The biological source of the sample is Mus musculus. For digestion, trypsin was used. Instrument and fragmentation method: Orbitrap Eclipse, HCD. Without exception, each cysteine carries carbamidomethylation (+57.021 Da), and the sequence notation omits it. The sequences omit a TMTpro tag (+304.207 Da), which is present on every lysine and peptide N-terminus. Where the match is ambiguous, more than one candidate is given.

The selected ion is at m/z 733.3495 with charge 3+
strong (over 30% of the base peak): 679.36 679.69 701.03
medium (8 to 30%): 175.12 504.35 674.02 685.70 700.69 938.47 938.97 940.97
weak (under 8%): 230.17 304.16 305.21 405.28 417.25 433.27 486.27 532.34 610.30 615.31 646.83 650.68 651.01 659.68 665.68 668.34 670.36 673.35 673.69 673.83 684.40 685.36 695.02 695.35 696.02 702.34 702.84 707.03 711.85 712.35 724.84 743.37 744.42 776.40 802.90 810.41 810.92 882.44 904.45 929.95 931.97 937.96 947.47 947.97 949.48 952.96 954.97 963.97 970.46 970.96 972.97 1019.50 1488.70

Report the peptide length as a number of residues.
It has 14 residues.

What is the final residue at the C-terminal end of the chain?
Arginine (R).

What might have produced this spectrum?
QVM(ox)EQQHRQES(ph)LER (confidence 99%)

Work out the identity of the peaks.
175.12 y1; 304.16 y2; 305.21 cleaved tag; 405.28 a1; 417.25 y3; 433.27 b1; 486.27 y4-H3PO4; 504.35 a2; 532.34 b2; 615.31 y5-H3PO4; 646.83 y10-H3PO4++; 679.36 b8++; 700.69 prec-H3PO4+++; 744.42 b4-CH4SO

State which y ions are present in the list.
y1, y2 and y3.